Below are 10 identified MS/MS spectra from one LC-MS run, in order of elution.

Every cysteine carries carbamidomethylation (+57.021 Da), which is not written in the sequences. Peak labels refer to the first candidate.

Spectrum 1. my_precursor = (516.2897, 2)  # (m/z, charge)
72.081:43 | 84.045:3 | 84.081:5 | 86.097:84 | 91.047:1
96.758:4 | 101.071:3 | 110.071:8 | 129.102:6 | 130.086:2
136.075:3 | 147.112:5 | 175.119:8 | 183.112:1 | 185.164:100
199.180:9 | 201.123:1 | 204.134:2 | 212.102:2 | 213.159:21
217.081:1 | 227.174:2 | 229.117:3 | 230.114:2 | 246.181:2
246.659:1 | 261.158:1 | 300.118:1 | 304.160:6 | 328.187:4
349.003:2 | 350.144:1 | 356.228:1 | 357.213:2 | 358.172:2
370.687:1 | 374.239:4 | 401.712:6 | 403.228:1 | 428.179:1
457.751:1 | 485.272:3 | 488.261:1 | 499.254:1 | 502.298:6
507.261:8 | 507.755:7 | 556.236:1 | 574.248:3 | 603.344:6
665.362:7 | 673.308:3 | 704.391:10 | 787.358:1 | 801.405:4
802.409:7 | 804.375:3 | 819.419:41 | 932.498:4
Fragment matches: y1 (147.11), y2 (246.18), y3 (374.24), y4 (502.30), y5 (603.34), y6 (704.39), y7 (819.42), y8 (932.50), b2 (213.16), b3 (328.19), y1-H2O (129.10), y1-NH3 (130.09), y3-H2O (356.23), y3-NH3 (357.21), y4-NH3 (485.27), y7-H2O (801.41), y8-H2O 2+ (457.75), a2 (185.16), int ID-CO (201.12), int TQ-H2O (212.10), int DT (217.08), int ID (229.12), int TQ (230.11), int TQQ (358.17), imm V (72.08), imm Q-NH3 (84.05), imm K-NH3 (84.08), imm L/I (86.10), imm Q (101.07)
Match: VIDTTQQVK
Chance of being right: 0.99

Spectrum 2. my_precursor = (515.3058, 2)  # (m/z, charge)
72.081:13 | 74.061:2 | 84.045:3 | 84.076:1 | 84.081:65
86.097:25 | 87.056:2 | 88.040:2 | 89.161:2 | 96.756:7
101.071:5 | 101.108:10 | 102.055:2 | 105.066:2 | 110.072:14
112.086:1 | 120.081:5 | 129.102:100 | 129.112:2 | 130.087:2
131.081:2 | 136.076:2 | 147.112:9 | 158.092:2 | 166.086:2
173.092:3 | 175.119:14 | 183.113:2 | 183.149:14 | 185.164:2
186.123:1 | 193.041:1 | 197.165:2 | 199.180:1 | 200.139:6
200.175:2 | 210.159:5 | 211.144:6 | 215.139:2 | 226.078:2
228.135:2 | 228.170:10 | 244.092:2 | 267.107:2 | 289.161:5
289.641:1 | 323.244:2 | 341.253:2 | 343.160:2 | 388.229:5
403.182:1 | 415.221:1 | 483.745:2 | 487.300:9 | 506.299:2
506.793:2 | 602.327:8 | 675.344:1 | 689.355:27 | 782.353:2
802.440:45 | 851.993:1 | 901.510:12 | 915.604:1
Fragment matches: y1 (175.12), y3 (289.16), y4 (388.23), y5 (487.30), y6 (602.33), y7 (689.36), y8 (802.44), y9 (901.51), b2 (228.17), b3 (341.25), y1-NH3 (158.09), b2-H2O (210.16), b2-NH3 (211.14), b3-H2O (323.24), a1 (101.11), a2 (200.18), parent-H2O 2+ (506.30), parent-NH3 2+ (506.79), imm V (72.08), imm K-NH3 (84.08), imm L/I (86.10), imm D (88.04), imm R-NH3 (112.09), imm R (129.11)
Match: KVISDVVGGR
Chance of being right: 0.99

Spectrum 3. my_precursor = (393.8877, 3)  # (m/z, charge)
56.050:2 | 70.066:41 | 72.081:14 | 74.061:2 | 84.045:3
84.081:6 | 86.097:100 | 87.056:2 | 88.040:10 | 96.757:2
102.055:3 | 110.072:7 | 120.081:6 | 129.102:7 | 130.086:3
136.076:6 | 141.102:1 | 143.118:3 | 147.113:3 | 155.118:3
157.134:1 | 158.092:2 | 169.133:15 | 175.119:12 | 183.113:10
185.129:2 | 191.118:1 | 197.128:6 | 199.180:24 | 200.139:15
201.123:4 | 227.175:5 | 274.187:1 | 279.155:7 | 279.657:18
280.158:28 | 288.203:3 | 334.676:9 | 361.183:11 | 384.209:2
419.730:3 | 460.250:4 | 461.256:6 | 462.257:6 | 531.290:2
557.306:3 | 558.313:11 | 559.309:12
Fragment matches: y1 (175.12), y2 (288.20), y4 (531.29), y5 2+ (334.68), y6 2+ (384.21), y7 2+ (419.73), y7 3+ (280.16), y1-NH3 (158.09), a1 (102.06), a2 (201.12), imm V (72.08), imm E-H2O (84.05), imm L/I (86.10), imm N (87.06), imm H (110.07)
Match: EVLAVHNELR
Chance of being right: 0.99

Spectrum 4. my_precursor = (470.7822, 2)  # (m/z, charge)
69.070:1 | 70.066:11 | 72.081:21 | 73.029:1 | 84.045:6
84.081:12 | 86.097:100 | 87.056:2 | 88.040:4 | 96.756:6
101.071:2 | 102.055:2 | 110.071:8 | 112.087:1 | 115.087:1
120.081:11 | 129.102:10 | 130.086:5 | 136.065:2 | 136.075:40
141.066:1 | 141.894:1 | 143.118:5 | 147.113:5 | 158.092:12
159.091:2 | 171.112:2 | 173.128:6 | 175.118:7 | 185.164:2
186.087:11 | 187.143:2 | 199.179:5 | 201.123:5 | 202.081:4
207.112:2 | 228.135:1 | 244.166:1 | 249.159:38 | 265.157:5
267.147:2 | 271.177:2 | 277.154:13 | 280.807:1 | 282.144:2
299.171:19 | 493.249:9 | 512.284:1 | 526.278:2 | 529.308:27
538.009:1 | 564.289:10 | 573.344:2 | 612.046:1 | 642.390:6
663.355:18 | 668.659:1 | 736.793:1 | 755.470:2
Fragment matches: y1 (175.12), y5 (529.31), y5 2+ (265.16), y6 (642.39), y7 (755.47), b2 (186.09), b3 (299.17), y5-NH3 (512.28), b3-NH3 (282.14), a1 (87.06), a2 (158.09), a3 (271.18), int GI-CO (143.12), int GI (171.11), imm P (70.07), imm L/I (86.10), imm R-NH3 (112.09)
Match: NALIPSGIR
Chance of being right: 0.99

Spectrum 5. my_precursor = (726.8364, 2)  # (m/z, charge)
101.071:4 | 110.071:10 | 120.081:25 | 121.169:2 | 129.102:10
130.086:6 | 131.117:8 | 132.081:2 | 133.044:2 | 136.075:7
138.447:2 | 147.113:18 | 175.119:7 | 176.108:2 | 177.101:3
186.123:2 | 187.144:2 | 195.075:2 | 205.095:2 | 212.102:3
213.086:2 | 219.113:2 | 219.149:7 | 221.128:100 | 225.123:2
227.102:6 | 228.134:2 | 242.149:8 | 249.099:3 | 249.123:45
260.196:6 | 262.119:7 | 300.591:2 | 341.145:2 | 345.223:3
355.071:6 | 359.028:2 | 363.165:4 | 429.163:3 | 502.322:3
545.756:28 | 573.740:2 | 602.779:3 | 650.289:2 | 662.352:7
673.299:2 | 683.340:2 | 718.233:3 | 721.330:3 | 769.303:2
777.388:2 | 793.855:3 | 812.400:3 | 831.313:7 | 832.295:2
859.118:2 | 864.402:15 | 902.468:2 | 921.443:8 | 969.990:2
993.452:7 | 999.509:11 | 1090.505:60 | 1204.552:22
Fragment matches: y1 (147.11), y2 (260.20), y4 (502.32), y5 (662.35), y7 (864.40), y8 (993.45), y9 (1090.51), y9 2+ (545.76), y10 (1204.55), y10 2+ (602.78), b2 (249.12), b3 (363.17), y1-H2O (129.10), y1-NH3 (130.09), a2 (221.13), int NP (212.10), int PE (227.10), int FN (262.12), int NPE (341.15), int PESD (429.16), int PESDCE (718.23), imm F (120.08), imm C(cam) (133.04)
Match: TFNPESDCEILK
Chance of being right: 0.99

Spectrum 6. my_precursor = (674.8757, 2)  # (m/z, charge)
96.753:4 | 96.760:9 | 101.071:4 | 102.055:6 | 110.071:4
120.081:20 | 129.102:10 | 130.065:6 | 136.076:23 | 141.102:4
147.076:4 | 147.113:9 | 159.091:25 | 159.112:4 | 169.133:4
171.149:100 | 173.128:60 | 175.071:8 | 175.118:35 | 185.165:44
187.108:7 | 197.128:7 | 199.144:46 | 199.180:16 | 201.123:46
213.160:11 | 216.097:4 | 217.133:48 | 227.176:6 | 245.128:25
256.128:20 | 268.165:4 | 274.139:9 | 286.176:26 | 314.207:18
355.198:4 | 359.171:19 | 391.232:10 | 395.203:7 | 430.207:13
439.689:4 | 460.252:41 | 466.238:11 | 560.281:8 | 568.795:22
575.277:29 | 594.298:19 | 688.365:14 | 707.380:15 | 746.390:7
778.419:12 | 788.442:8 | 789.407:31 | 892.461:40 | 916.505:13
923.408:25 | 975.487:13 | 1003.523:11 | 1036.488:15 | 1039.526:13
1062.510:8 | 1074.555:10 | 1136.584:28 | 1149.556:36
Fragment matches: y1 (175.12), y3 (395.20), y4 (466.24), y5 (594.30), y6 (707.38), y7 (778.42), y8 (892.46), y9 (1039.53), y10 (1136.58), y10 2+ (568.80), b2 (213.16), y10-NH3 2+ (560.28), a2 (185.17), int PFN (359.17), int PFNA (430.21), imm Q (101.07), imm F (120.08), imm Y (136.08)
Match: VIPFNAIQAGYR
Chance of being right: 0.90
Likely co-fragmented peptide: SLLINDESSPFK [z=2] - y1 (147.11), b2 (201.12), b3 (314.21), y3 (391.23), y8 (923.41), y9 (1036.49)

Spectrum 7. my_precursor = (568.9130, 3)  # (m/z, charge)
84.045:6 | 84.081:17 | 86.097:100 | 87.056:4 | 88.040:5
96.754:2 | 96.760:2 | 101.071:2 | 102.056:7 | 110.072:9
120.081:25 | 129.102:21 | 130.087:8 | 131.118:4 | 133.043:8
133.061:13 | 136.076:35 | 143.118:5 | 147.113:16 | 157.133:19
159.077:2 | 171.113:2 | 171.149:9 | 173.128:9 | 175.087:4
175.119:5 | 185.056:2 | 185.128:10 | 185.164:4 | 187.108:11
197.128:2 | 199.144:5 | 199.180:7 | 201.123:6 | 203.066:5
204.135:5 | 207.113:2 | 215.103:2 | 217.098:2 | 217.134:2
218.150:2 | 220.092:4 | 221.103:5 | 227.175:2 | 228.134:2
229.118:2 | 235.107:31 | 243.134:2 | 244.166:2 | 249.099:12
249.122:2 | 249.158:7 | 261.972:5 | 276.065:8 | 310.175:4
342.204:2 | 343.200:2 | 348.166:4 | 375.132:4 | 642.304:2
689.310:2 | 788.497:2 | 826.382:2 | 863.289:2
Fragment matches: y1 (147.11), y2 (310.18), y5 (689.31), y6 (826.38), y1-H2O (129.10), y1-NH3 (130.09), a1 (88.04), a2 (235.11), int DV-CO (187.11), int DV (215.10), int LE (243.13), int CD (276.07), int VLE (342.20), int CDV (375.13), imm E-H2O (84.05), imm K-NH3 (84.08), imm L/I (86.10), imm E (102.06), imm H (110.07), imm F (120.08), imm C(cam) (133.04), imm Y (136.08)
Match: DFCDVLEHSEYYK
Chance of being right: 0.90

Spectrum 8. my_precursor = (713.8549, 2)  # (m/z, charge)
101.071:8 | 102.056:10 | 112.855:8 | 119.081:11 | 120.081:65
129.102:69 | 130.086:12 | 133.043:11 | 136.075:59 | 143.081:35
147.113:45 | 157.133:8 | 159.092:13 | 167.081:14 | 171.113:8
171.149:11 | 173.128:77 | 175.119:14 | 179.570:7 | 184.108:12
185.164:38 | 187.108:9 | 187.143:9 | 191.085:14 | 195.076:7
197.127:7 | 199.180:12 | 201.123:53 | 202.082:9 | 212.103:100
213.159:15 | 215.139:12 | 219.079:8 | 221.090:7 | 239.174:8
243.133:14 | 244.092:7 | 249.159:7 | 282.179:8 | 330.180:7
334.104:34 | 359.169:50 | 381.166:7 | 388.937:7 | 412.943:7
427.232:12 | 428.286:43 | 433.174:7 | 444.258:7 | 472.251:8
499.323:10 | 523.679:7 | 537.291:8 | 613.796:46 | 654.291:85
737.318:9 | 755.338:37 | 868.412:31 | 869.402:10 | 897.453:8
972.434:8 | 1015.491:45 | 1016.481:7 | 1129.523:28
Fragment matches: y1 (147.11), y5 (654.29), y6 (755.34), y8 (1015.49), y9 (1129.52), y10 2+ (613.80), b2 (201.12), y1-H2O (129.10), y1-NH3 (130.09), a2 (173.13), int PN-CO (184.11), int LT-CO (187.14), int LT-H2O (197.13), int PN (212.10), int LT (215.14), int PNF (359.17), imm F (120.08), imm C(cam) (133.04), imm Y (136.08)
Match: SIPNFLTPCYSK
Chance of being right: 0.99

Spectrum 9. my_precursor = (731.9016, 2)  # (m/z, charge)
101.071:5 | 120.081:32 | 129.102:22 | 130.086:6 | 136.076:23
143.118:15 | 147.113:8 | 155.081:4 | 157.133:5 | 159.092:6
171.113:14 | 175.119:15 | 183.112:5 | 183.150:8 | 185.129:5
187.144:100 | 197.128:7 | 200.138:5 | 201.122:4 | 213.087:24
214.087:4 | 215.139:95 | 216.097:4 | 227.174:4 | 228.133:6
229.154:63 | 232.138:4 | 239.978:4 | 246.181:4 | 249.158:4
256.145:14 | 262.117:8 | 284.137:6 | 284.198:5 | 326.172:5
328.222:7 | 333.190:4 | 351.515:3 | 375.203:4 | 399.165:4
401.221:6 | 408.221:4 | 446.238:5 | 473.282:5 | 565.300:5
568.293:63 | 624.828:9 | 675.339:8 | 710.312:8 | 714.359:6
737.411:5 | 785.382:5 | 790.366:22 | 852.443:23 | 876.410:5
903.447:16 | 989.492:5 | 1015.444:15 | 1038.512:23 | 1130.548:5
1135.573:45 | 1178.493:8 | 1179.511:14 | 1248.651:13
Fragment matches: y1 (147.11), y2 (246.18), y6 (737.41), y7 (852.44), y8 (1038.51), y9 (1135.57), y9 2+ (568.29), y10 (1248.65), y10 2+ (624.83), b2 (215.14), b3 (328.22), y1-H2O (129.10), y1-NH3 (130.09), y2-NH3 (229.15), b2-H2O (197.13), a2 (187.14), int TV-H2O (183.11), int TV (201.12), int IL (227.17), int PW-CO (256.15), int PW (284.14), int PWD (399.17), imm Q (101.07), imm Y (136.08), imm W (159.09)
Match: TILPWDYQTVVK
Chance of being right: 0.99

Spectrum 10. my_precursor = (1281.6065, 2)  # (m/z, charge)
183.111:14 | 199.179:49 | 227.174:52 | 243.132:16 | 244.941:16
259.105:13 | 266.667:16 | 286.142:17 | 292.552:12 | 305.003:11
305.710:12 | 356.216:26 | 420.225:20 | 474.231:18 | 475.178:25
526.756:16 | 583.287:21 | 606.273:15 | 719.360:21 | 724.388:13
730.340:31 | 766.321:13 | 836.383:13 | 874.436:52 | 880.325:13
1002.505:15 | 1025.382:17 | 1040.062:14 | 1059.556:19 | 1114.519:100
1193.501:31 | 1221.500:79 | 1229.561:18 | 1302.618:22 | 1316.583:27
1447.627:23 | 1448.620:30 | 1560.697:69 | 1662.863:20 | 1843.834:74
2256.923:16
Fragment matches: y4 (420.23), y5 (583.29), y10 (1114.52), y11 (1229.56), y12 (1316.58), y13 (1447.63), y14 (1560.70), y17 (1843.83), b2 (227.17), b3 (356.22), b6 (719.36), b9 (1002.51), y11-H2O 2+ (606.27), a2 (199.18), int IE (243.13), y13 M+1 (1448.62)
Match: IIEFDTPSVLMSDPESAFYAMAK
Chance of being right: 0.90

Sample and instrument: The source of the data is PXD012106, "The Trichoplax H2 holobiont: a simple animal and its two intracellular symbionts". Sample: Trichoplax sp. H2. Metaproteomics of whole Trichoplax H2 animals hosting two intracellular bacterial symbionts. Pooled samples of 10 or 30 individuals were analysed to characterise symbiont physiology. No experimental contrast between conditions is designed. Sample details: material: whole animals. Digestion protease: trypsin. Instrument and fragmentation method: Q Exactive, HCD.